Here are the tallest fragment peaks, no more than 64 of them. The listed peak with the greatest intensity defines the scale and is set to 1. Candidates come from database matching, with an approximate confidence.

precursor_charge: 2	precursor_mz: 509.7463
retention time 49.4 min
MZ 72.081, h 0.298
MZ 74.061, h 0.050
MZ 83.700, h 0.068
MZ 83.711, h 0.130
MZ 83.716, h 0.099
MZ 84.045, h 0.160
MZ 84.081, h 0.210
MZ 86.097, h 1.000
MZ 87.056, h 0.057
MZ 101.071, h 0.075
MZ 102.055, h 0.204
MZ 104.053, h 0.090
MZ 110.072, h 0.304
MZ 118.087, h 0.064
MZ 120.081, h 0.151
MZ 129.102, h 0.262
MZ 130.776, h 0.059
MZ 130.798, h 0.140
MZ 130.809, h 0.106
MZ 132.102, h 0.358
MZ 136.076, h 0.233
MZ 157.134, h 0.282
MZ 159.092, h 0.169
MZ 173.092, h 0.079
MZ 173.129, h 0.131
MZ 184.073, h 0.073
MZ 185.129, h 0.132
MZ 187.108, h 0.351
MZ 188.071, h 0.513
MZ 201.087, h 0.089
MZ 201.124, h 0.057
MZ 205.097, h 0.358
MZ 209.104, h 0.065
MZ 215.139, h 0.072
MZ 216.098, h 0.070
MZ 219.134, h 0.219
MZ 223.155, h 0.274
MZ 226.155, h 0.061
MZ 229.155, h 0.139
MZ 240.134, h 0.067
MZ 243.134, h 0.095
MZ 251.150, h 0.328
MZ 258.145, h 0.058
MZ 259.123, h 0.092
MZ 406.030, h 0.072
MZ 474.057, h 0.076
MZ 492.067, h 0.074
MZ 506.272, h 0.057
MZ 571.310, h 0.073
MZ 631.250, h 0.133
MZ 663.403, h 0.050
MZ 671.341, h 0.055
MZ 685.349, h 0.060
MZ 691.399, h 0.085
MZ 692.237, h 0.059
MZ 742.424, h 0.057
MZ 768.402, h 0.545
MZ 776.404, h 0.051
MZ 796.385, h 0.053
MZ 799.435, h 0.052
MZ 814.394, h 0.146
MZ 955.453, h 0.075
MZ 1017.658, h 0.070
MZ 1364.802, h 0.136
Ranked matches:
- KEIEANEW [very strong]
PTMs: none
Calculated monoisotopic mass: 1017.4767 Da
Explained intensity: 26%
Cleavages seen: 4 of 7
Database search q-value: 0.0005
Protein: Transforming acidic coiled-coil-containing protein 1 (TACC1, O75410)
Marked peaks:
  86.10 immonium L/I
  205.10 y1
  84.08 immonium K-NH3
  102.06 immonium E
  159.09 immonium W
  84.05 immonium E-H2O
  814.39 b7
  571.31 b5
  240.13 b2-H2O
  685.35 b6
  258.15 b2
  87.06 immonium N
  796.39 b7-H2O

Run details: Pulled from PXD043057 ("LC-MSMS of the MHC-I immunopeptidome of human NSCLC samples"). The sample under study is from Homo sapiens. Conditions of this sample: material: lung tumor tissue; clinical group: non-small cell lung carcinoma; extract: MHC class I immunoprecipitation (W6/32), eluted peptides. No protease was used to prepare these peptides. Spectra from orbitrap.